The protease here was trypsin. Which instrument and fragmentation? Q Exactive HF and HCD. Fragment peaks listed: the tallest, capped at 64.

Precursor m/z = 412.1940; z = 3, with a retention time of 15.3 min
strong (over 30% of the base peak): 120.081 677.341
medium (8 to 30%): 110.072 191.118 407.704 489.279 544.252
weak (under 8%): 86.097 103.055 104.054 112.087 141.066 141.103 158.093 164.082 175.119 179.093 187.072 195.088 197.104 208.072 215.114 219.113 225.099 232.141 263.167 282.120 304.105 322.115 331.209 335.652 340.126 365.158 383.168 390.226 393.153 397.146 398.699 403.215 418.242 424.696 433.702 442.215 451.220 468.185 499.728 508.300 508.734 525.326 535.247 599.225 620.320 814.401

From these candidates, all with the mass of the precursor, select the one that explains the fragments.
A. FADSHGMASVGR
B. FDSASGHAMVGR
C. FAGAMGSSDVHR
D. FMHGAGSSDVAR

Option A: FADSHGMASVGR. Number of matched b and y ions: 13 for A, 6 for B, 4 for C and 2 for D.

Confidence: 99%
Explained peaks: imm M 104.054 | imm H 110.072 | imm R-17 112.087 | imm F 120.081 | y1-17 158.093 | y1 175.119 | int. AD 187.072 | a2 191.118 | int. HG 195.088 | int. SH-28 197.104 | y2-17 215.114 | b2 219.113 | int. SH 225.099 | y2 232.141 | int. SHG 282.120 | int. DSH-18 322.115 | y3 331.209 | int. DSH 340.126 | int. DSHG 397.146 | y8-18(2+) 398.699 | y8(2+) 407.704 | y4 418.242 | y9-18(2+) 442.215 | y9(2+) 451.220 | y5 489.279 | y10-18(2+) 499.728 | y10(2+) 508.734 | y11-18(2+) 535.247 | y11(2+) 544.252 | y6 620.320 | y7 677.341 | y8 814.401